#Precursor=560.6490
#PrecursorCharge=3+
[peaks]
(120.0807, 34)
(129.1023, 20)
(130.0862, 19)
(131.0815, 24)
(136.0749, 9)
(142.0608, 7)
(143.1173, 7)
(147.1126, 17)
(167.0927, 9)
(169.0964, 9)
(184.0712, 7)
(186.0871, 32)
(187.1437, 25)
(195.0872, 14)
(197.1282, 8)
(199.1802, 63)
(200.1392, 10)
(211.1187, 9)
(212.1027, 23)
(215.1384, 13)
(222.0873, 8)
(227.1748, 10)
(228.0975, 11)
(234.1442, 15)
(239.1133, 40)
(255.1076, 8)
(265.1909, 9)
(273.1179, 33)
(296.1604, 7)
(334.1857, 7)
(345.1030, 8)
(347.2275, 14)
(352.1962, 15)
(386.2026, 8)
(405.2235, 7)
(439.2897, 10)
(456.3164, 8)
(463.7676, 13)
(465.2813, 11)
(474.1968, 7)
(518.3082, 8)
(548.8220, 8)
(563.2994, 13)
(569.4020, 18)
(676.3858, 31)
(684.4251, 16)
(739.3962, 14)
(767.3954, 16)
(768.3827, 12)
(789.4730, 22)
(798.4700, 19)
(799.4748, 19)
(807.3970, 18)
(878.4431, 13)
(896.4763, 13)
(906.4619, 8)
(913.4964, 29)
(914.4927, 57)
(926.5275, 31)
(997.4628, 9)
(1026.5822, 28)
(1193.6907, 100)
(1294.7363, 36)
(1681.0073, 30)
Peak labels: 147.1126 = y1 +K, 234.1442 = y2 +S, 347.2275 = y3 +L, 563.2994 = y5 +TD, 676.3858 = y6 +I, 789.4730 = y7 +I, 926.5275 = y8 +H, 463.7676 = y8++, 548.8220 = y10++ +AV, 1193.6907 = y11 +P, 1294.7363 = y12 +T, 273.1179 = b2 +(cam)-TN, 386.2026 = b3 +I, 129.1023 = y1-H2O, 130.0862 = y1-NH3, 255.1076 = b2-H2O, 131.0815 = a1, 405.2235 = internal-PAVH, 465.2813 = internal-HIIT, 518.3082 = internal-PAVHI
Proposed peptides:
- (cam)-TNITPAVHIITDLSK, 0.70

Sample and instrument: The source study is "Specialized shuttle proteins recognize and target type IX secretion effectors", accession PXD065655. Sample species: Flavobacterium johnsoniae. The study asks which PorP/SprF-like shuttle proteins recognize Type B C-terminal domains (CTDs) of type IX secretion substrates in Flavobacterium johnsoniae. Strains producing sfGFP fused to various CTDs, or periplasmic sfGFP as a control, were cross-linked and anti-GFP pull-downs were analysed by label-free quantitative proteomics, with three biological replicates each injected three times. Cells cross-linked with DSSO, lysed in DDM, anti-GFP agarose pull-down, short SDS-PAGE stacking, in-gel trypsin digest; nanoLC C18 50 cm, Q Exactive Plus, data-dependent top-10 HCD, label-free quantification. The digest was prepared with trypsin. Measured on Q Exactive Plus. Note that fragments of known charge are reported as if singly charged.